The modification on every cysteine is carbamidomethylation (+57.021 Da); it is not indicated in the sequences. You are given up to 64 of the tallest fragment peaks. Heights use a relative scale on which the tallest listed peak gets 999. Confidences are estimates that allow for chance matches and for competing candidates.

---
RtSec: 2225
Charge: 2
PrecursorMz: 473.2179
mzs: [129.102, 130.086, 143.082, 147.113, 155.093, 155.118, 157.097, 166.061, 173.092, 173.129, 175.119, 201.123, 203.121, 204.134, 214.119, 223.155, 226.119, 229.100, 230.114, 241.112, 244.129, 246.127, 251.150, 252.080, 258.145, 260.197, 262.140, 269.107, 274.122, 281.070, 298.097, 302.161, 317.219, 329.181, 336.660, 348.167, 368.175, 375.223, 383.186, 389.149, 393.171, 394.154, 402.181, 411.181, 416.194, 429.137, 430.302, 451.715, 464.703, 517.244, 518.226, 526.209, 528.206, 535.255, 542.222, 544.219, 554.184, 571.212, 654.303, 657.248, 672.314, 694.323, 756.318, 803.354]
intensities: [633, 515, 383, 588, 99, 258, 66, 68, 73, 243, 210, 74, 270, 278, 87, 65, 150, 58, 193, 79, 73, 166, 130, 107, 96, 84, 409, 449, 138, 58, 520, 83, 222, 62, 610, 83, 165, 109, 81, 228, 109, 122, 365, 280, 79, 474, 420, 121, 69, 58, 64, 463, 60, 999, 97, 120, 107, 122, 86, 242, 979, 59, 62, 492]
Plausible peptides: {"(carb)-VMHCLDK": "very high"}
Modifications: carbamylation on the N-terminus
Formula: C38H64N12O12S2
Monoisotopic mass: 944.4208 Da
Explained intensity: 67%
Protein: Cullin-3 (CUL3, Q13618)
Protein positions: 248-254
Measured neutral mass: 944.421 Da
Order taken from the database: none
Assignments:
m/z 535.255: y4
m/z 672.314: y5
m/z 129.102: y1-H2O
m/z 336.660: y5^2+
m/z 147.113: y1
m/z 298.097: HC internal
m/z 130.086: y1-NH3
m/z 803.354: y6
m/z 429.137: MHC internal
m/z 526.209: HCLD internal
m/z 269.107: MH internal
m/z 262.140: y2
m/z 143.082: b1
m/z 402.181: y6^2+
m/z 411.181: b3
m/z 389.149: CLD internal
m/z 246.127: a2
m/z 274.122: b2
m/z 571.212: b4
m/z 393.171: b3-H2O
m/z 375.223: y3
m/z 542.222: MHCL internal
m/z 654.303: y5-H2O
m/z 383.186: a3
m/z 241.112: MH-CO internal
m/z 244.129: y2-H2O
m/z 464.703: p-NH3^2+
m/z 518.226: y4-NH3
m/z 517.244: y4-H2O

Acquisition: Organism: Homo sapiens. Recorded for this sample: clinical group: histologically normal; time: adult; material: CD4+ T cells; extract: basic reversed-phase peptide fractionation; method: basic reversed-phase fractionation, LTQ Orbitrap Elite; fraction: 17. The proteins were cleaved with trypsin. Tandem mass spectra were obtained by HCD.